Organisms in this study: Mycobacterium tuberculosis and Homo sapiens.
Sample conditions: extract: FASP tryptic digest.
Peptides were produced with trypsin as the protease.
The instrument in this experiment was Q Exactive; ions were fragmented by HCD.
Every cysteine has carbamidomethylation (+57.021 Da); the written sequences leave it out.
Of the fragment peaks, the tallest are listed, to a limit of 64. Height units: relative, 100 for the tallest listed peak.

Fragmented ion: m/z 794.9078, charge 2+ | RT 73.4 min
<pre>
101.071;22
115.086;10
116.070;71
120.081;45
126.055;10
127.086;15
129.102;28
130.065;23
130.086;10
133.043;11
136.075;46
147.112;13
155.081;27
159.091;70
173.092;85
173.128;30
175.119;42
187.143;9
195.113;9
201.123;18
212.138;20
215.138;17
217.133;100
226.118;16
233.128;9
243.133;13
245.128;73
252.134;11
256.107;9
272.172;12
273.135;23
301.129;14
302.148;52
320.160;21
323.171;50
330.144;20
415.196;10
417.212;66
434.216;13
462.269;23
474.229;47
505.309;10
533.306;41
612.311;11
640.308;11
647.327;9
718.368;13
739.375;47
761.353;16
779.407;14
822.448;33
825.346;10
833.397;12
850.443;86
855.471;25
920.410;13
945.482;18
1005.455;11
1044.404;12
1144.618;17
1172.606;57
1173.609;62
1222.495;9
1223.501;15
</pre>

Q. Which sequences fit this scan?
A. GPYPPGPLAPPQPFGP
Confidence in the match: very high

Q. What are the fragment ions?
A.
101.071,Imm-Q
116.070,y1
120.081,Imm-F
127.086,a2
136.075,Imm-Y
155.081,b2
173.092,y2
252.134,internal-PPG
302.148,y3-H2O
320.160,y3
323.171,internal-PPQ
415.196,b4
417.212,y4
462.269,internal-PPGPL
533.306,internal-PPGPLA
739.375,y7
779.407,b8
822.448,a9
850.443,b9
1144.618,a12
1172.606,b12
1173.609,b12 13C

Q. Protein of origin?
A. Submaxillary gland androgen-regulated protein 3B (SMR3B, P02814, Homo sapiens), residues 28 to 43.

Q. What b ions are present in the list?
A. b2, b4, b8, b9 and b12.